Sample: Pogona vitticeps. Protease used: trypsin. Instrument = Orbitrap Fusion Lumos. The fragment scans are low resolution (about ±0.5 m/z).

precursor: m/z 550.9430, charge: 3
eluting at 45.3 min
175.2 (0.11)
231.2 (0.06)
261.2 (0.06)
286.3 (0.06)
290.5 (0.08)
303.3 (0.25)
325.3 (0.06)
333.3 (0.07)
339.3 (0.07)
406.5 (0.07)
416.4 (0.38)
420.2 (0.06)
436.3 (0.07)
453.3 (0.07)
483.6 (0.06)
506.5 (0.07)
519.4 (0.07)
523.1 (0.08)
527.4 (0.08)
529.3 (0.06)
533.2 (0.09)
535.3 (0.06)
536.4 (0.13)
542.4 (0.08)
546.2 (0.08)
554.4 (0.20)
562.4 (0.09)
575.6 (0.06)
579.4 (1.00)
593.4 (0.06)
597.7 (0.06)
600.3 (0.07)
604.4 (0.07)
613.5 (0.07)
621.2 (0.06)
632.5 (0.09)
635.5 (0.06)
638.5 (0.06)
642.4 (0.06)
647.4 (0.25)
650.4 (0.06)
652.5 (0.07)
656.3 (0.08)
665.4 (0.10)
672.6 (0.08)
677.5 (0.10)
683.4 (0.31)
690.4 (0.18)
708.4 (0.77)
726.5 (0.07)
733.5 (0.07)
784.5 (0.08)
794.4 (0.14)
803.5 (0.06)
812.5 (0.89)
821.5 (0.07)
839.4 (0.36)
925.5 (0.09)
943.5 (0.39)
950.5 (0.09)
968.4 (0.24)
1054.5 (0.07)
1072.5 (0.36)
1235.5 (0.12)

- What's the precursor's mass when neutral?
  That works out to 1649.807 Da: (m/z − 1.00728) × 3.

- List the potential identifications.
  1. KPINTEEMEYIQR	firm, 99%

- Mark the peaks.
  y1+ (175.2), y2-NH3+ (286.3), y2+ (303.3), b6-H2O++ (333.3), b3+ (339.3), y3+ (416.4), y6++ (420.2), b4-NH3+ (436.3), b4+ (453.3), b5-H2O+ (536.4), b5+ (554.4), y4-NH3+ (562.4), y4+ (579.4), b6-H2O+ (665.4), b6+ (683.4), y5-H2O+ (690.4), y5+ (708.4), b7-H2O+ (794.4), b7+ (812.5), y6-H2O+ (821.5), y6+ (839.4), b8-H2O+ (925.5), b8+ (943.5), y7-H2O+ (950.5), y7+ (968.4), b9+ (1072.5), b10+ (1235.5)

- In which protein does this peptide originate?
  Centromere protein H isoform X2 (LOC110073974, A0ABM5FTS3), residues 306 to 318.

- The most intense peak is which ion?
  m/z 579.4, ion y4+, the last 4 residues (YIQR), charge 1+.